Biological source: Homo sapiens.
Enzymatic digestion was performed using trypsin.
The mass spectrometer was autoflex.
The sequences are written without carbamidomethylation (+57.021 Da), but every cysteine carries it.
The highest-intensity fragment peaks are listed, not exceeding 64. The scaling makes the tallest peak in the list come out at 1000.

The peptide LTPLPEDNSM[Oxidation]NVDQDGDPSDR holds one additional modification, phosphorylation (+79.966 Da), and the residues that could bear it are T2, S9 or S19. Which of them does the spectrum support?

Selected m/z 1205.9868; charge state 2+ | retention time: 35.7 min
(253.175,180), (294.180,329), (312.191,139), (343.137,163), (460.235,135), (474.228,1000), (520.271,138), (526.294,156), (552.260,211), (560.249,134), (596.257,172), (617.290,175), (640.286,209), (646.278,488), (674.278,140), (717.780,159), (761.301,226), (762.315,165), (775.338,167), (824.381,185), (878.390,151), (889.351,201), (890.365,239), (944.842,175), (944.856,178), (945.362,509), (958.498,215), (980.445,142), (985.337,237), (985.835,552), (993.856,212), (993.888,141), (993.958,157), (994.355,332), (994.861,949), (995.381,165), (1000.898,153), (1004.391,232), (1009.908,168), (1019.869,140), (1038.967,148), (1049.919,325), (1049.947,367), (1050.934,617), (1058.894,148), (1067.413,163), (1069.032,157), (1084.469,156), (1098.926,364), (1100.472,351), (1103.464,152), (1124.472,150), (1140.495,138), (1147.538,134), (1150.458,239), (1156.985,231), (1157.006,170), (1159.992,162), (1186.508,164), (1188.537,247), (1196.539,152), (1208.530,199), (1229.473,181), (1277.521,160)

Judged by b3 at 312.191, y17²⁺ at 993.856 and y19²⁺ at 1098.926, the fit is to S9 and not to T2. The modification must be on S9, not on S19, to fit y4 at 474.228, y6 at 646.278 and y9 at 1004.391. S9 bears the modification, and the peptide is LTPLPEDNS[Phospho]M[Oxidation]NVDQDGDPSDR.

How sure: 0.99
Marked peaks: 294.180 b3-H2O; 312.191 b3; 474.228 y4; 646.278 y6; 761.301 y7; 889.351 y8; 944.856 y17-H3PO4²⁺; 985.337 y17-NH3²⁺; 985.835 y17-NH3²⁺ iso1; 993.856 y17²⁺; 994.355 y17²⁺ iso1; 1004.391 y9; 1049.947 y19-H3PO4²⁺; 1098.926 y19²⁺; 1100.472 y20-H3PO4²⁺; 1103.464 y10; 1157.006 precursor-H3PO4²⁺